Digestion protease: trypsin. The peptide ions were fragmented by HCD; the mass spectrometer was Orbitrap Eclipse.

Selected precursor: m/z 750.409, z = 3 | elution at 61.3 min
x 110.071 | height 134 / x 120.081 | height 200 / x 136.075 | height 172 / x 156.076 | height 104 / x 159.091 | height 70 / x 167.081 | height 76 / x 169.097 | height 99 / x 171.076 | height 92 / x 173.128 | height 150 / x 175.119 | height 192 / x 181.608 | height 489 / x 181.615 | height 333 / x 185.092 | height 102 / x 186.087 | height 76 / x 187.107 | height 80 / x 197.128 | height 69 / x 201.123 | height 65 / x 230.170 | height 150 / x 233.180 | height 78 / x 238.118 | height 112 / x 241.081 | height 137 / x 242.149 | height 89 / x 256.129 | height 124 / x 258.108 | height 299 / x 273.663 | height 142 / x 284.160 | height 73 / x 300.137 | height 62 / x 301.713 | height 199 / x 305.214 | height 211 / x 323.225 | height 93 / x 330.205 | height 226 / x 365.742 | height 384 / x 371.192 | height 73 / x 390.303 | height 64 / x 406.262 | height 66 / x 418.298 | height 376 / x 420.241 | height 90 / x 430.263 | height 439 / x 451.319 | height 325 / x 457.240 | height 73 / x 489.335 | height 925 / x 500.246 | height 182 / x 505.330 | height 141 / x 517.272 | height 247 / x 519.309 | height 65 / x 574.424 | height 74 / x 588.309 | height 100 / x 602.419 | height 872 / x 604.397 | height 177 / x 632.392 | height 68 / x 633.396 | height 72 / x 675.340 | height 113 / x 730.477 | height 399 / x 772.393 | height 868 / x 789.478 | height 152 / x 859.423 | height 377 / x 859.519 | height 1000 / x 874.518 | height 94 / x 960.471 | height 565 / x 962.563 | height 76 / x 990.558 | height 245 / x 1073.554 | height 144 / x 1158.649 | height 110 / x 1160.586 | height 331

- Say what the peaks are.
  167.081 = int. SP-H2O, 169.097 = int. AP, 173.128 = int. SL-CO, 175.119 = y1+, 185.092 = int. SP, 187.107 = int. VS, 201.123 = int. SL, 238.118 = int. PSA-H2O, 242.149 = int. IQ, 256.129 = int. PSA, 258.108 = int. QE, 305.214 = cleaved tag, 371.192 = int. IQE, 390.303 = a1+, 418.298 = b1+, 489.335 = b2+, 500.246 = y5-NH3+, 517.272 = y5+, 574.424 = a3+, 588.309 = y6+, 602.419 = b3+, 675.340 = y7+, 730.477 = b4+, 772.393 = y8+, 859.423 = y9+, 859.519 = b5+, 960.471 = y10+, 962.563 = a6+, 990.558 = b6+, 1073.554 = y11+, 1158.649 = b8-H2O+, 1160.586 = y12+

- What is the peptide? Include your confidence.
  - (+304.21)-LAIQEMVSLTSPSAPASSR | 99%